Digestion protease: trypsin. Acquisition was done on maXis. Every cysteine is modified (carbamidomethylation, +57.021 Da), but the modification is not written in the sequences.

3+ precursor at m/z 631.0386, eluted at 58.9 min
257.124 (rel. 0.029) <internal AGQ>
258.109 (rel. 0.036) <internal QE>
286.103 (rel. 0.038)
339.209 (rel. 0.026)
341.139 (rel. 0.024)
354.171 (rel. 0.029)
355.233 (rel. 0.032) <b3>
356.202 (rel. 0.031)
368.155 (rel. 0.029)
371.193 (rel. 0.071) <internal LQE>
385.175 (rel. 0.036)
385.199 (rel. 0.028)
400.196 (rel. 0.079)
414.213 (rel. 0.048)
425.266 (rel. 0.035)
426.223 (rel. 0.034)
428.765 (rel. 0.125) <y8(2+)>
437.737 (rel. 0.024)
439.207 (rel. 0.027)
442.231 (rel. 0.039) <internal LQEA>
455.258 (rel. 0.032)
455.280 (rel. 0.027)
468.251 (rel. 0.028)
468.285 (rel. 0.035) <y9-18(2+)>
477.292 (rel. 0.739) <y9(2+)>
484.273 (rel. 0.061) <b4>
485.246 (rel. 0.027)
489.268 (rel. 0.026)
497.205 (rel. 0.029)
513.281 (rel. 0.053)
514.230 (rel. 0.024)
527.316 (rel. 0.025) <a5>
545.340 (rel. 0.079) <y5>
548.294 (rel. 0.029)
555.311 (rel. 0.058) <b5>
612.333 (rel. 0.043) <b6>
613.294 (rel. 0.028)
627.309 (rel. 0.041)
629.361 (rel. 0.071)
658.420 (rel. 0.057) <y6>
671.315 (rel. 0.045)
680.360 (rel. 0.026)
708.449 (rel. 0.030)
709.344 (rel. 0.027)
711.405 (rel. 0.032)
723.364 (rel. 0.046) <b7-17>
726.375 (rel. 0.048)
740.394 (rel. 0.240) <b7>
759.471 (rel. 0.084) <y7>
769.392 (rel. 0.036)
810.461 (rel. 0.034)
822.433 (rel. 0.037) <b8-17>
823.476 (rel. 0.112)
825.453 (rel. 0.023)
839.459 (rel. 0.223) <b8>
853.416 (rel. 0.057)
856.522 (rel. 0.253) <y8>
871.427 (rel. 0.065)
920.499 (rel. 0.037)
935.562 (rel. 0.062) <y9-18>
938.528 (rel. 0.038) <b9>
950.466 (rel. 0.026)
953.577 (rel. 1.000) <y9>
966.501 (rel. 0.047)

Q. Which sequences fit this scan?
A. ILQEAGQVVPPTLSALVR [99%]

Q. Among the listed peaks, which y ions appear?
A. y5, y6, y7, y8 and y9.